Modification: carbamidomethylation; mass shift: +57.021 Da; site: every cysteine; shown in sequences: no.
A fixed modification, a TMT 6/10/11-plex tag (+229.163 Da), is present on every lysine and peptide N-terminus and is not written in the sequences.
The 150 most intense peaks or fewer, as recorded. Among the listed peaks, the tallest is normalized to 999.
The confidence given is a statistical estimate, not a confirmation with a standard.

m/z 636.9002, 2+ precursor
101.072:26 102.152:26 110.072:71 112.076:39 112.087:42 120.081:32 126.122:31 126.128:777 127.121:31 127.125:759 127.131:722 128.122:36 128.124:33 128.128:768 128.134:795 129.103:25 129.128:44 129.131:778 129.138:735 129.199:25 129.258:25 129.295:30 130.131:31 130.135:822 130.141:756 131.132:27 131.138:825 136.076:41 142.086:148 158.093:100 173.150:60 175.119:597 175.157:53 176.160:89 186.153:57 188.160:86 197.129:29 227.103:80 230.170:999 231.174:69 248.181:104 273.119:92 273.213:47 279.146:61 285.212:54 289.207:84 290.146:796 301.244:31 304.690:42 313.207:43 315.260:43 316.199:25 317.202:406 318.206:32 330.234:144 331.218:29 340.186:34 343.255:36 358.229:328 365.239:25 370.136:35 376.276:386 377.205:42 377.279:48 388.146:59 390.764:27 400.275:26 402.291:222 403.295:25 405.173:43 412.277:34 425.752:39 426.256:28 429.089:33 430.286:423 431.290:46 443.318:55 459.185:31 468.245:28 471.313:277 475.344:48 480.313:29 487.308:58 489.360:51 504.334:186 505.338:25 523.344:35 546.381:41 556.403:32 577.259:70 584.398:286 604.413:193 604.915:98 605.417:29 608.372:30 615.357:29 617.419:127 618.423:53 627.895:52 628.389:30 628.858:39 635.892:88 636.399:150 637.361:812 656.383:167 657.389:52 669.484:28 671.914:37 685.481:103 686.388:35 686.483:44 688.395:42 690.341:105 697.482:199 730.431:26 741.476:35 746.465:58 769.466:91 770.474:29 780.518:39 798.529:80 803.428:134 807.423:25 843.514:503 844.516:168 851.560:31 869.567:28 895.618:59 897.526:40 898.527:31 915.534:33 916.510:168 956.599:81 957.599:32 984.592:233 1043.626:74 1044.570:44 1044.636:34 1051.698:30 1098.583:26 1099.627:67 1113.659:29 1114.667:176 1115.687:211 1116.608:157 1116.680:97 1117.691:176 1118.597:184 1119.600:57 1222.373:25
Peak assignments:
ion	m/z
immonium Q	101.072
reporter ion	126.122
reporter ion	126.128
reporter ion	127.121
reporter ion	127.125
reporter ion	127.131
reporter ion	128.122
reporter ion	128.124
reporter ion	128.128
reporter ion	128.134
reporter ion	129.128
reporter ion	129.131
reporter ion	129.138
reporter ion	130.131
reporter ion	130.135
reporter ion	130.141
reporter ion	131.132
reporter ion	131.138
cleaved tag	230.170
cleaved tag M+1	231.174
a1	289.207
b1	317.202
b1 M+1	318.206
int. LPE	340.186
y1	376.276
y1 M+1	377.279
a2	402.291
a2 M+1	403.295
b2-H2O	412.277
b2	430.286
b2 M+1	431.290
int. PEIQ	468.245
y2-NH3	487.308
y2	504.334
y2 M+1	505.338
y3	617.419
y3 M+1	618.423
precursor-H2O(2+)	627.895
a4	628.389
b4	656.383
b4 M+1	657.389
a5	741.476
y4	746.465
b5	769.466
b5 M+1	770.474
y5	843.514
y5 M+1	844.516
b6	897.526
b6 M+1	898.527
y6	956.599
y6 M+1	957.599
Possible sequences:
#1 SLPEIQK, probability 99%
Theoretical neutral mass: 1271.7855 Da | Precursor error: +0.3 ppm | Explained intensity: 58% | Bonds covered: 6 of 6 | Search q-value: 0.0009 | Neutral mass: 1271.786 Da | Residues the ladder does not order: none

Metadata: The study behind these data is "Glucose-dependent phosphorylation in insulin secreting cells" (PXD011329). Source organism: Rattus norvegicus. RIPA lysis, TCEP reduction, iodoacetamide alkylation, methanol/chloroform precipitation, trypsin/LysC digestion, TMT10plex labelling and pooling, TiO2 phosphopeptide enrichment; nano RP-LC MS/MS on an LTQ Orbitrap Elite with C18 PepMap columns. Conditions of this sample: strain: INS-1E; material: cell lysate; medium: Krebs-Ringer bicarbonate HEPES buffer; multiplexed conditions: high glucose 16.7 mM and low glucose 2.5 mM at 5, 30 and 60 min. Proteins were cut into peptides with trypsin. Acquisition instrument: LTQ Orbitrap Elite.